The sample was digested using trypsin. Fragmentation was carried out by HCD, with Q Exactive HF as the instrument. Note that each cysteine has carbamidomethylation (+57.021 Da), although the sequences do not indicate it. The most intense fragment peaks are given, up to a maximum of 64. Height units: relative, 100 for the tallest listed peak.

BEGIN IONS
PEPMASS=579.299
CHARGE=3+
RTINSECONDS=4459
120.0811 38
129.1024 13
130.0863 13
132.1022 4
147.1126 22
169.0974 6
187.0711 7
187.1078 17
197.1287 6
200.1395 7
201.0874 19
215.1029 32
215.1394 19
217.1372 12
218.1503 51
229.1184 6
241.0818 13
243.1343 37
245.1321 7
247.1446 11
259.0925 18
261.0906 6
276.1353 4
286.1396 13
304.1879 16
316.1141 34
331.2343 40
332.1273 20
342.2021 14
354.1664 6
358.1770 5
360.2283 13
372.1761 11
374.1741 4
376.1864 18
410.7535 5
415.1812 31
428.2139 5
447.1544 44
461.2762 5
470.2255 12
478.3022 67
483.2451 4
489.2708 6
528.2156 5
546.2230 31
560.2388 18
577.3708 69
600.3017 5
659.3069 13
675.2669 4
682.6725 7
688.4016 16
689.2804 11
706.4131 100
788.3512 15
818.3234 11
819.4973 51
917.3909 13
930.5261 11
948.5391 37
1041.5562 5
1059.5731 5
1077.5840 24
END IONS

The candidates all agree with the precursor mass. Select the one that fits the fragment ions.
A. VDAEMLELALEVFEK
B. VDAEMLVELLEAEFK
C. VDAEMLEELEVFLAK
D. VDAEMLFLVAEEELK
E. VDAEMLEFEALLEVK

C: VDAEMLEELEVFLAK.

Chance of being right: 99%
Peak identities:
120.0811 → imm. F
129.1024 → y1-H2O
130.0863 → y1-NH3
147.1126 → y1
187.0711 → int. DA
187.1078 → a2
200.1395 → y2-H2O
201.0874 → int. AE
215.1029 → b2
215.1394 → int. LE-CO
217.1372 → int. ML-CO
218.1503 → y2
229.1184 → int. EV
241.0818 → int. EE-H2O
243.1343 → int. LE
245.1321 → int. ML
247.1446 → int. VF
259.0925 → int. EE
261.0906 → int. EM
286.1396 → b3
316.1141 → int. DAE
331.2343 → y3
332.1273 → int. AEM
342.2021 → int. LEV
354.1664 → int. LEE-H2O
358.1770 → int. EVF-H2O
360.2283 → int. VFL
372.1761 → int. LEE
374.1741 → int. EML
376.1864 → int. EVF
415.1812 → b4
447.1544 → int. DAEM
461.2762 → y4-NH3
478.3022 → y4
489.2708 → int. LEVF
528.2156 → b5-H2O
546.2230 → b5
577.3708 → y5
659.3069 → b6
688.4016 → y6-H2O
706.4131 → y6
788.3512 → b7
819.4973 → y7
917.3909 → b8
930.5261 → y8-H2O
948.5391 → y8
1059.5731 → y9-H2O
1077.5840 → y9